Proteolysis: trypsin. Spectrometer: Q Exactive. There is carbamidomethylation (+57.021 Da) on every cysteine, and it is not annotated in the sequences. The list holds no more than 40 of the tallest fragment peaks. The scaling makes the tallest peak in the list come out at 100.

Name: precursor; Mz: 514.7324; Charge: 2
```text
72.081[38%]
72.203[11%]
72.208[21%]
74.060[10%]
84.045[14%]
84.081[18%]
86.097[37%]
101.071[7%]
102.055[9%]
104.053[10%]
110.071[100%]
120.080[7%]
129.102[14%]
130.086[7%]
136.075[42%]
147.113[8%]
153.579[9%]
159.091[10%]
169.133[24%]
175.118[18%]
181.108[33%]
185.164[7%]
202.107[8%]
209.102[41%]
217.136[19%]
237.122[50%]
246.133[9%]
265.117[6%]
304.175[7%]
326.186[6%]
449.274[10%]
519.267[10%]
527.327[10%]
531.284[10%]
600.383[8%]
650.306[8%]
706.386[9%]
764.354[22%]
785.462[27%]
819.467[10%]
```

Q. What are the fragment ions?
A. 237.122 a2; 136.075 Imm-Y; 764.354 y6; 175.118 y1; 519.267 y4; 74.060 a1; 159.091 Imm-W; 104.053 Imm-M; 650.306 y5; 265.117 b2

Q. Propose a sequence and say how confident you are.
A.
- TYNMTGWR: 99%